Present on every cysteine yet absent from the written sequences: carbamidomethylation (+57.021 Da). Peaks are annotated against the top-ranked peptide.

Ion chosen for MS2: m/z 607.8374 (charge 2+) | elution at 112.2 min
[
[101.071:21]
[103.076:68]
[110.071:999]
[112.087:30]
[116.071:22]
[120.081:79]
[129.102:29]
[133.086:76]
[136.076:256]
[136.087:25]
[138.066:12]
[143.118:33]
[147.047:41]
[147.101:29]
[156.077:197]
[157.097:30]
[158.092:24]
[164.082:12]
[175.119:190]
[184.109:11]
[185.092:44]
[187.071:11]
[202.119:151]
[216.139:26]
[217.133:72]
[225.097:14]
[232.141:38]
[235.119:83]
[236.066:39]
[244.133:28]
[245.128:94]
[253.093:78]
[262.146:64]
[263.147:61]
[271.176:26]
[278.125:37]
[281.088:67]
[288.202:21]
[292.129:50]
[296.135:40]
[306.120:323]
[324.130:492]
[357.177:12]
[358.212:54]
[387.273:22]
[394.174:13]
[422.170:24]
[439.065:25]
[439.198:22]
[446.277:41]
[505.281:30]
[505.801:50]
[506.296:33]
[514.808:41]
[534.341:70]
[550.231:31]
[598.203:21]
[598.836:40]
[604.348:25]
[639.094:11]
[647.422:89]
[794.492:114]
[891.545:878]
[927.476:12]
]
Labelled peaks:
  110.071 imm(H)
  112.087 imm(R-17)
  120.081 imm(F)
  158.092 y1-17
  175.119 y1
  187.071 b2
  217.133 int PF-28
  225.097 int DH-28
  235.119 int HP
  245.128 int PF
  253.093 int DH
  271.176 y2-17
  288.202 y2
  296.135 a3
  306.120 b3-18
  324.130 b3
  358.212 int PFL
  387.273 y3
  446.277 y7(2+)
  505.281 int PFLF
  506.296 y8-17(2+)
  514.808 y8(2+)
  534.341 y4
  598.836 parent-18(2+)
  604.348 int PFLFV
  647.422 y5
  794.492 y6
  891.545 y7
  927.476 b8
Proposed peptide: ADHPFLFVIR, secure
Modifications: none; Elemental formula: C59H87N15O13; Mass error: -0.4 ppm; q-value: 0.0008; Precursor neutral mass: 1213.660 Da; Stretches of unproven order: A1-D2

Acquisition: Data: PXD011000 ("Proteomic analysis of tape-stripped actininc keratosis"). The sample material stems from Homo sapiens. Tape-stripped stratum corneum; RapiGest extraction with sonication and heating, TCEP reduction, iodoacetamide alkylation, trypsin digestion, Oasis HLB desalting; label-free LC-MS/MS on Q Exactive. Sample conditions: material: skin stratum corneum (tape strip); clinical group: normal skin. Digestion protease: trypsin. How were the spectra acquired? On Q Exactive, using HCD.